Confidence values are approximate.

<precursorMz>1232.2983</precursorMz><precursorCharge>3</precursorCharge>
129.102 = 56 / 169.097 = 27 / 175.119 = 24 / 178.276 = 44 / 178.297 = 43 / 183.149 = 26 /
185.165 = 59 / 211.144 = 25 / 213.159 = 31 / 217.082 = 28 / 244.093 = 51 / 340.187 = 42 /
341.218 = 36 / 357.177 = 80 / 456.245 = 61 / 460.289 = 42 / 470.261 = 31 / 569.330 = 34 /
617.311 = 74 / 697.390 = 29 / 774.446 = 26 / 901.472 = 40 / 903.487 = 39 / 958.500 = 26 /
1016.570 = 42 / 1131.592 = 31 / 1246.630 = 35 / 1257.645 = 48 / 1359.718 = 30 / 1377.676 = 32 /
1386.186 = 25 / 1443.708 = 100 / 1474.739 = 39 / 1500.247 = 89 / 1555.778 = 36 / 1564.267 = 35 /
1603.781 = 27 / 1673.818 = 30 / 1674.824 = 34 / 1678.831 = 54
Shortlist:
  VLQDLQLDQENQQDLLKAQDLDDLENTVATLR	99%
PTMs: none
Chemical formula: C156H260N44O59
Theoretical neutral mass: 3693.8697 Da
Precursor mass error: +0.9 ppm
Explained intensity: 47%
Bonds covered: 16 of 31
Species: Mus musculus
Neutral mass: 3693.873 Da
Order not shown by the fragments: V1-L2, L7-L16, A18-Q19, N26-V28, A29-L31
Assignments:
357.177 int. LQD
456.245 b4
185.165 a2
1016.570 y9
460.289 y4
901.472 y16(2+)
1474.739 y13
903.487 y8
341.218 b3
1246.630 y11
1674.824 y15+i
569.330 b5
1131.592 y10
470.261 int. LQDL
213.159 b2
1359.718 y12
1673.818 y15
697.390 b6
774.446 y7
175.119 y1

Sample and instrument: The sample comes from Mus musculus. Sample conditions: material: chromatoid body from testis; genotype: Smg6 germ-cell conditional knockout (Ngn3-Cre); extract: DDX4 immunoprecipitation (chromatoid body isolation). enzyme=trypsin. Data were collected with HCD fragmentation on LTQ Orbitrap Elite.